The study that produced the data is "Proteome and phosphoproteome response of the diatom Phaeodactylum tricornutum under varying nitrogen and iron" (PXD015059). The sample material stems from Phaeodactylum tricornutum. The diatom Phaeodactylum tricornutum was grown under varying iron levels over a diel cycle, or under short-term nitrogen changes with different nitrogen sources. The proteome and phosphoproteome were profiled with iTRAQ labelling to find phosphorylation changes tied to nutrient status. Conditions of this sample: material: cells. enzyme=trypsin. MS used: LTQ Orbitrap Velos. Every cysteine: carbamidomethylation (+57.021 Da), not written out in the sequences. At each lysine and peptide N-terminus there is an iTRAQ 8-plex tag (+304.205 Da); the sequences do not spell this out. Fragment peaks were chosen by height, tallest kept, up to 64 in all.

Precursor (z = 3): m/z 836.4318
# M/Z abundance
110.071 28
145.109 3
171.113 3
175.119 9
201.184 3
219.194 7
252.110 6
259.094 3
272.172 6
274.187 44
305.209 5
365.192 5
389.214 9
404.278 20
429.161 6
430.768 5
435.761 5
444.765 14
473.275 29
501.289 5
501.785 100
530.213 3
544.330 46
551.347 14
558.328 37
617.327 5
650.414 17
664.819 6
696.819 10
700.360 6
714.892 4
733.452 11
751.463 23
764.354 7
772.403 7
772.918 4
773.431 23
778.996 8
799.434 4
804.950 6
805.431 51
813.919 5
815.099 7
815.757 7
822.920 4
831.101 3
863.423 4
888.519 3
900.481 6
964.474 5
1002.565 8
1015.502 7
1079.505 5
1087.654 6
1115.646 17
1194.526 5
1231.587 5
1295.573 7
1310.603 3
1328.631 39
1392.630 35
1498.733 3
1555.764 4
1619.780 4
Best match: VFVTHGGLPTDDTVM[Oxidation]LDDVR
P(correct): 99%
Mods: oxidation on M15 | Chemical formula: C102[13C]7H175N28[15N]O36S | Calculated mass: 2506.2680 Da | Precursor error: +2.2 ppm | Bonds covered: 18 of 19 | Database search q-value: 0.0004 | Observed mass: 2506.274 Da | Order not shown by the fragments: L16-D17
What each peak is:
110.071  imm(H)
171.113  internal-GL
175.119  y1
252.110  internal-HGG
274.187  y2
305.209  intact tag
365.192  internal-HGGL
389.214  y3
404.278  b1
429.161  internal-PTDD
435.761  b5-18^2+
444.765  b5^2+
473.275  b6^2+
501.785  b7^2+
551.347  b2
558.328  b8^2+
617.327  y5
650.414  b3
664.819  y12-64^2+
696.819  y12^2+
700.360  y6-64
714.892  b11^2+
733.452  b4-18
751.463  b4
764.354  y6
772.403  b12^2+
813.919  b13-18^2+
815.099  p-64^3+
822.920  b13^2+
863.423  y7
888.519  b5
900.481  y8-64
964.474  y8
1002.565  b7
1015.502  y9-64
1079.505  y9
1087.654  a8
1115.646  b8
1194.526  y10
1295.573  y11
1328.631  y12-64
1392.630  y12
1498.733  y14-64
1555.764  y15-64